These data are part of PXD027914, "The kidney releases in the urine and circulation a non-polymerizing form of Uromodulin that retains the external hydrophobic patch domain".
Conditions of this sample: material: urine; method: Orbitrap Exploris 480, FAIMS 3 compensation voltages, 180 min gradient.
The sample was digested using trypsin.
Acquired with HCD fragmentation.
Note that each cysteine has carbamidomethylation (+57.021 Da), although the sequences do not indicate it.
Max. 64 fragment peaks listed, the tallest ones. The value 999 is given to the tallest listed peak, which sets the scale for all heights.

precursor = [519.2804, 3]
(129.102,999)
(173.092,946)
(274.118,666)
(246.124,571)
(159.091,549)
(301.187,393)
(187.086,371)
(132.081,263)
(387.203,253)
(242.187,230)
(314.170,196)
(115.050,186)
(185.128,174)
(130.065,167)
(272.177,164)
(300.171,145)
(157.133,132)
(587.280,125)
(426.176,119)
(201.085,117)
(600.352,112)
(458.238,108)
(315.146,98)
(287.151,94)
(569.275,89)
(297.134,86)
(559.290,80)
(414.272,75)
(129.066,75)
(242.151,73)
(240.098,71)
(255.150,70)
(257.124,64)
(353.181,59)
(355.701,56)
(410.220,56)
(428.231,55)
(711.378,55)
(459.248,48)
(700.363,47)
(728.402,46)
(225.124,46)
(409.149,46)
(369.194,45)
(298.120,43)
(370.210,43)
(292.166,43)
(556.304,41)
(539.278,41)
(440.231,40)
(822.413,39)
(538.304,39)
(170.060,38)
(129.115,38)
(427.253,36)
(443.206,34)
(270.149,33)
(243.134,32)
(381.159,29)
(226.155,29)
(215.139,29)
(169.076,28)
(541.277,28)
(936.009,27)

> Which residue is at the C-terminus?
Glycine, G.

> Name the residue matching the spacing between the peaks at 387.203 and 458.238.
The separation is 71.035, consistent with alanine (A) at residue mass 71.037.

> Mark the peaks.
internal-LA-CO = 157.13 | Imm-W = 159.09 | y2 = 173.09 | internal-LA = 185.13 | internal-AE = 201.09 | internal-EL-CO = 215.14 | internal-EL-H2O = 225.12 | internal-KP = 226.16 | internal-LQ = 242.15 | internal-LK = 242.19 | internal-EL = 243.13 | a2 = 246.12 | internal-QQ = 257.12 | internal-WL-CO = 272.18 | b2 = 274.12 | internal-QW-CO = 287.15 | y5-NH3++ = 292.17 | internal-WL = 300.17 | y3 = 301.19 | internal-LAE = 314.17 | internal-QW = 315.15 | b3-H2O = 369.19 | internal-LQQ = 370.21 | b3 = 387.20 | y4 = 414.27 | internal-LAEL = 427.25 | internal-QWL = 428.23 | b4-H2O = 440.23 | internal-QQW = 443.21 | b4 = 458.24 | a5 = 559.29 | b5-H2O = 569.28 | b5 = 587.28 | y5 = 600.35 | b6 = 700.36 | y6-NH3 = 711.38 | y6 = 728.40

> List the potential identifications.
SWLAELQQWLKPG
Confidence: confident